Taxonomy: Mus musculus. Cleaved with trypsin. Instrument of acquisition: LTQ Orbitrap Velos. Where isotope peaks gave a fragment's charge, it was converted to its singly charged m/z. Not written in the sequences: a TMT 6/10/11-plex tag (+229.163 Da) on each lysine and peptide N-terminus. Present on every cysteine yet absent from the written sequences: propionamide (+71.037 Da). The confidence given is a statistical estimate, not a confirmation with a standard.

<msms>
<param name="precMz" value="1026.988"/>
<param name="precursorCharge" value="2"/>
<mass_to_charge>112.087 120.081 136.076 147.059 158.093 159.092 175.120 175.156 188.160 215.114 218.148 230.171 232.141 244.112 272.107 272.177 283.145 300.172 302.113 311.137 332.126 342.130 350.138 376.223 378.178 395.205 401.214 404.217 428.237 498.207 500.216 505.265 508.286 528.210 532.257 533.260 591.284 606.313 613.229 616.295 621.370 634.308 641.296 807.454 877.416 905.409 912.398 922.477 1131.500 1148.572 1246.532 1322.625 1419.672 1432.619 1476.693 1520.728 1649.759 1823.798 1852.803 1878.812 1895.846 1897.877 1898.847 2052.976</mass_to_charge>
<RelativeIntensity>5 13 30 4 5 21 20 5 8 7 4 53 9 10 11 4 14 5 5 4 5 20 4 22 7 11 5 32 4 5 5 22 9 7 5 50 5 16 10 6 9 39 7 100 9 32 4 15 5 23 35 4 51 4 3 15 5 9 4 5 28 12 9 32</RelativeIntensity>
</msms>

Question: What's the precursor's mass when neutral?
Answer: Using (m/z − 1.00728) × 2, the mass is 2051.961 Da.

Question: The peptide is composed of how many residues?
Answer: It contains 14 residues.

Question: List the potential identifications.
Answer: CETPCPEDWLLYGR, 0.99

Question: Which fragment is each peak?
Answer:
  175.120 y(1)
  232.141 y(2)
  395.205 y(3)
  508.286 y(4)
  621.370 y(5)
  807.454 y(6)
  922.477 y(7)
  1148.572 y(9)
  1322.625 y(10)
  1419.672 y(11)
  1520.728 y(12)
  1649.759 y(13)
  404.217 b(1)
  533.260 b(2)
  634.308 b(3)
  905.409 b(5)
  1131.500 b(7)
  1246.532 b(8)
  1432.619 b(9)
  158.093 y(1)-NH3
  215.114 y(2)-NH3
  378.178 y(3)-NH3
  616.295 b(3)-H2O
  376.223 a(1)
  505.265 a(2)
  606.313 a(3)
  877.416 a(5)
  2052.976 prec
  244.112 internal PC-CO
  272.107 internal PC
  272.177 internal WL-CO
  300.172 internal WL
  302.113 internal DW
  342.130 internal PED
  528.210 internal PEDW
  613.229 internal PCPED
  641.296 internal PEDWL
  112.087 R-NH3 immonium
  136.076 Y immonium
  159.092 W immonium
  230.171 intact tag

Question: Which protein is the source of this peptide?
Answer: C-type lectin domain family 2 member L (Clec2l, P0C7M9), residues 93 to 106.

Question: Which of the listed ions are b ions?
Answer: b1, b2, b3, b5, b7, b8 and b9.